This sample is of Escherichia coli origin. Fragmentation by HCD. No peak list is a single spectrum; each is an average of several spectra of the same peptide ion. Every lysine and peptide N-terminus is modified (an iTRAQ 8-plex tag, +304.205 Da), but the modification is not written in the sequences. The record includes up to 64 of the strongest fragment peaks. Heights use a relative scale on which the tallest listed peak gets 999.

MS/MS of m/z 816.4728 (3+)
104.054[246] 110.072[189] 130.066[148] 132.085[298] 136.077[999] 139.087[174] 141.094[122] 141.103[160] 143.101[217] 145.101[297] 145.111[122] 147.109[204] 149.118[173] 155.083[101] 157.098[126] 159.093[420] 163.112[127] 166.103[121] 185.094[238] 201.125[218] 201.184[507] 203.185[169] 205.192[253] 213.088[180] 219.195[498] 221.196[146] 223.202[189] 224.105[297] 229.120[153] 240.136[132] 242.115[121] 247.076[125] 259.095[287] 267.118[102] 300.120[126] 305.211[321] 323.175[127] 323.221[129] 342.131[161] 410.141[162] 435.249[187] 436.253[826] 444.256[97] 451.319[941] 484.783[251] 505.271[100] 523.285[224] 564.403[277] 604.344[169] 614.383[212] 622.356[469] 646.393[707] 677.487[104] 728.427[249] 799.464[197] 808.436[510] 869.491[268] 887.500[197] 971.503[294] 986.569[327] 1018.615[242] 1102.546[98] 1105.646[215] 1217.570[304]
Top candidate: MPLPGSVVASVSPDELLK - 99%
Modifications: only the fixed ones; Intensity explained: 33%; Taxon: Escherichia coli
Peak assignments:
104.054[246][immonium M] 110.072[189][?] 130.066[148][?] 132.085[298][?] 136.077[999][?] 139.087[174][?] 141.094[122][?] 141.103[160][?] 143.101[217][?] 145.101[297][?] 145.111[122][?] 147.109[204][?] 149.118[173][?] 155.083[101][?] 157.098[126][?] 159.093[420][?] 163.112[127][?] 166.103[121][?] 185.094[238][?] 201.125[218][?] 201.184[507][?] 203.185[169][?] 205.192[253][?] 213.088[180][?] 219.195[498][?] 221.196[146][?] 223.202[189][?] 224.105[297][internal PGS-H2O] 229.120[153][?] 240.136[132][?] 242.115[121][internal PGS] 247.076[125][?] 259.095[287][?] 267.118[102][?] 300.120[126][internal SPD] 305.211[321][intact tag] 323.175[127][?] 323.221[129][?] 342.131[161][internal PDE] 410.141[162][?] 435.249[187][?] 436.253[826][b1] 444.256[97][?] 451.319[941][y1] 484.783[251][?] 505.271[100][?] 523.285[224][?] 564.403[277][y2] 604.344[169][?] 614.383[212][?] 622.356[469][?] 646.393[707][b3] 677.487[104][y3] 728.427[249][?] 799.464[197][?] 808.436[510][?] 869.491[268][b6-H2O] 887.500[197][b6] 971.503[294][?] 986.569[327][b7] 1018.615[242][y6] 1102.546[98][?] 1105.646[215][y7] 1217.570[304][?]